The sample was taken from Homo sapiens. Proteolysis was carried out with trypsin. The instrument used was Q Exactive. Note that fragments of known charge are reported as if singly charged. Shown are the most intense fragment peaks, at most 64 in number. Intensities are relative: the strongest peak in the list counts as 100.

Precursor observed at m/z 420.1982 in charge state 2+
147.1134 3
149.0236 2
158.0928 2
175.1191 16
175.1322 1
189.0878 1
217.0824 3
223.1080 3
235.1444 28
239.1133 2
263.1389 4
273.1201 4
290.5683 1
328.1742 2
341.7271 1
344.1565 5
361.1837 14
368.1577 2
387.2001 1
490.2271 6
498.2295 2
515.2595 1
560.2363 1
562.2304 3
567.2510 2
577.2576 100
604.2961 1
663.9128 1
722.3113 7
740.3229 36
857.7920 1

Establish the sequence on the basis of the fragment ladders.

Neutral precursor mass: 838.382 Da, from m/z 420.1982 at charge 2+.

The y series goes from the C-terminus, and its starting value is water plus a proton (19.018):
y1 175.1191: +156.1013 = R
y(n) 361.1837: +186.0646 = a gap consistent with W, or A + D, or E + G
y(n) 490.2271: +129.0434 = E
y(n) 577.2576: +87.0305 = S
y(n) 740.3229: +163.0653 = Y
Gap between the last y ion and the whole peptide (MH+): 99.07 = V

What the steps support is VYSE(186.0646 Da)R; they leave the rest open.

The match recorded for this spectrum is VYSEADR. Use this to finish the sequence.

AD accounts for the 186.0646 gap (calc. 186.064).
The whole peptide comes to 838.382 Da, against 838.382 measured.

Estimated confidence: secure
Labelled peaks: y1-NH3 at 158.0928, y1 at 175.1191, int. SE-CO at 189.0878, int. SE at 217.0824, a2 at 235.1444, b2 at 263.1389, y2-NH3 at 273.1201, y3-NH3 at 344.1565, y3 at 361.1837, y4 at 490.2271, y5-NH3 at 560.2363, y5 at 577.2576, y6-H2O at 722.3113, y6 at 740.3229